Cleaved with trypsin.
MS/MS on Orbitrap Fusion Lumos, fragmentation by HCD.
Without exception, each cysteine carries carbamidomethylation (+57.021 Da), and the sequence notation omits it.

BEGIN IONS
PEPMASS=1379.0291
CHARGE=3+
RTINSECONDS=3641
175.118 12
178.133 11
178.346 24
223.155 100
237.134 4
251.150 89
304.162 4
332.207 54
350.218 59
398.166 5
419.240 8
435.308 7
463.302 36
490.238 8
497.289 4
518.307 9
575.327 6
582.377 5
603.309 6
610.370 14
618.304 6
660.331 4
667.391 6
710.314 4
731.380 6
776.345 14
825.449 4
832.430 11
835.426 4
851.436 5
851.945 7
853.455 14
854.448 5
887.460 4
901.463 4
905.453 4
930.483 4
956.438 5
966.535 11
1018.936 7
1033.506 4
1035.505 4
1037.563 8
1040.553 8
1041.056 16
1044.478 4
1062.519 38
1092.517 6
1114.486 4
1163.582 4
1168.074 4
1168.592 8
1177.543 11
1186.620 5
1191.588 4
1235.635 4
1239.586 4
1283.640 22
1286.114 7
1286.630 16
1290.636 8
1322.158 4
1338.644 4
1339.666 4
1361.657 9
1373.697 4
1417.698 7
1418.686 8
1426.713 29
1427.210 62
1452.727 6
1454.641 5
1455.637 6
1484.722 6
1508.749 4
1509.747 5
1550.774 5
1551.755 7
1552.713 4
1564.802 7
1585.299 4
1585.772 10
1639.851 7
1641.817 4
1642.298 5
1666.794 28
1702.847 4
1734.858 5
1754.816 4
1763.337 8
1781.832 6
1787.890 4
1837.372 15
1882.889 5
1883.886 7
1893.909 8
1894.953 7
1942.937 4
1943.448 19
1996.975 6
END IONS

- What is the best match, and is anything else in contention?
  HIVIFGGEIAMDPLAHVGPGQLTDGTFALDTETLQWER
Chance of being right: 99%

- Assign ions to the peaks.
  y1 175.118
a2 223.155
int HV 237.134
b2 251.150
y2 304.162
b3-H2O 332.207
b3 350.218
int PLAH 419.240
a4 435.308
b4 463.302
y3 490.238
int PLAHV 518.307
int PLAHVG 575.327
a5 582.377
b5 610.370
y4 618.304
b6 667.391
y5 731.380
y6 832.430
b16^2 851.436
b16^2 isotope 851.945
b8 853.455
b9 966.535
b10 1037.563
y8 1062.519
y21^2 1168.074
b23-H2O^2 1168.592
y9 1177.543
b12 1283.640
y23^2 1286.114
y10 1290.636
y11 1361.657
y26-H2O^2 1417.698
y26^2 1426.713
y26^2 isotope 1427.210
y12 1508.749
y12 isotope 1509.747
b15 1564.802
y30^2 1641.817
y14 1666.794
b33^2 1702.847
y32^2 1734.858
y33-NH3^2 1754.816
y33^2 1763.337
y15 1781.832
y16 1882.889
y16 isotope 1883.886
y36^2 1942.937

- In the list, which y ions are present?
  y1, y2, y3, y4, y5, y6, y8, y9, y10, y11, y12, y14, y15, y16, y21, y23, y26, y30, y32, y33 and y36.